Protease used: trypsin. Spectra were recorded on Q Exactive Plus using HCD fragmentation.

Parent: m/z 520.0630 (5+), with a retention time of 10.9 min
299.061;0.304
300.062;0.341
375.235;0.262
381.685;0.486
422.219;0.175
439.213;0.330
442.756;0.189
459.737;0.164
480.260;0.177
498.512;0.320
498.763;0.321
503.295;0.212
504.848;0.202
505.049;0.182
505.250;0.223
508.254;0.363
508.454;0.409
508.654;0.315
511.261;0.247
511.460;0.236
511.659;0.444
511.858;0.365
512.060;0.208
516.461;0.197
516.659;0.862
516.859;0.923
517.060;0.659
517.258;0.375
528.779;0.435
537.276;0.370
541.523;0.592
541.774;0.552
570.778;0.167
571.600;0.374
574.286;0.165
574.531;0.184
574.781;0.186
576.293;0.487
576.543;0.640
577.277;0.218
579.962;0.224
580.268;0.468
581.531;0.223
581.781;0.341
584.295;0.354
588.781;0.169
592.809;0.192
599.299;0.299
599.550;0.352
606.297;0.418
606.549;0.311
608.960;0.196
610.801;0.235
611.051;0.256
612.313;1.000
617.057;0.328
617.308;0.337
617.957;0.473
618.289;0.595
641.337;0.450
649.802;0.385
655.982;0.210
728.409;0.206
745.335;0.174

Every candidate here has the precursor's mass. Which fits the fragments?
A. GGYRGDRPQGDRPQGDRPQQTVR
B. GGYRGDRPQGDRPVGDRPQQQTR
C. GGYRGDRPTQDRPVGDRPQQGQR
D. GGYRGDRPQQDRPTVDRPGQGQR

A, namely GGYRGDRPQGDRPQGDRPQQTVR. Matched b and y ions: 15 for A, 8 for B, 3 for C and 4 for D.

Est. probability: 0.99
Fragment matches: y3 (375.235), b7++ (381.685), b12+++ (439.213), y7++ (442.756), y4 (503.295), y22^5 (508.654), parent-H2O^5 (516.461), parent-NH3^5 (516.659), parent-NH3^5 isotope (516.859), parent-NH3^5 2nd isotope (517.060), parent-NH3^5 3rd isotope (517.258), y9++ (528.779), y14+++ (537.276), b16+++ (571.600), y15+++ (579.962), b11++ (580.268), y10-NH3++ (584.295), y10++ (592.809), y16+++ (612.313), y11++ (641.337), b12-NH3++ (649.802), b18+++ (655.982), y6 (728.409), b7-NH3 (745.335)